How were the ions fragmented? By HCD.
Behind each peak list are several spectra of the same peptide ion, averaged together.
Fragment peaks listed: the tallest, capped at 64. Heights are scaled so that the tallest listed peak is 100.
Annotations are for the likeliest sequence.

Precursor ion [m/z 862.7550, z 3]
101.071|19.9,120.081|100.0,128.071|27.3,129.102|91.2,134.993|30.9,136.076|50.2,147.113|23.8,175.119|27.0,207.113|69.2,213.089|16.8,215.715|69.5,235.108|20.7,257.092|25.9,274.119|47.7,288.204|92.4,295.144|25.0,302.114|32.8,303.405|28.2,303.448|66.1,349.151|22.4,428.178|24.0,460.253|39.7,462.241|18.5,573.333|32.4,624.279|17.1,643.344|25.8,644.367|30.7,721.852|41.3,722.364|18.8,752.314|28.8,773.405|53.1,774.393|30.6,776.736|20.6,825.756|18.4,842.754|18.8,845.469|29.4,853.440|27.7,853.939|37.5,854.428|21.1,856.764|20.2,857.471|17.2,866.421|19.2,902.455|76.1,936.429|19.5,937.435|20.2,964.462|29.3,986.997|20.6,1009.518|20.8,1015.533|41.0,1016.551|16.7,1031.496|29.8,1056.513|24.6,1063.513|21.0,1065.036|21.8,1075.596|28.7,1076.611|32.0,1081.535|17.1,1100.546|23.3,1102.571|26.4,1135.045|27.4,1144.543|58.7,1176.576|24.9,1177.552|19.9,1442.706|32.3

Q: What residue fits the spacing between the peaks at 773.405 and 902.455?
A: Between the peaks lies a gap of 129.050, matching glutamate (E), for which the residue mass is 129.043.

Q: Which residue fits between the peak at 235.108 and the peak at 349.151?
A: gap=114.043; residue=asparagine (N); residue mass=114.043

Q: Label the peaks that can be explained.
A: immonium Q at 101.071, immonium F at 120.081, y1 at 175.119, a2 at 207.113, internal-PD at 213.089, b2 at 235.108, y2 at 288.204, b3 at 349.151, internal-PDQS at 428.178, y4 at 460.253, b4 at 462.241, y5 at 573.333, y6 at 644.367, y13++ at 721.852, y13++ isotope at 722.364, y7 at 773.405, precursor-H2O+++ at 856.764, y16-H2O++ at 866.421, y8 at 902.455, y9 at 1015.533, y9 isotope at 1016.551, y10 at 1102.571, b10 at 1144.543, y21++ at 1176.576, y13 at 1442.706

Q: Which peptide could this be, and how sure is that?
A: SFNLDLM[Oxidation]HGLPDQSLEEALGDLR - 0.99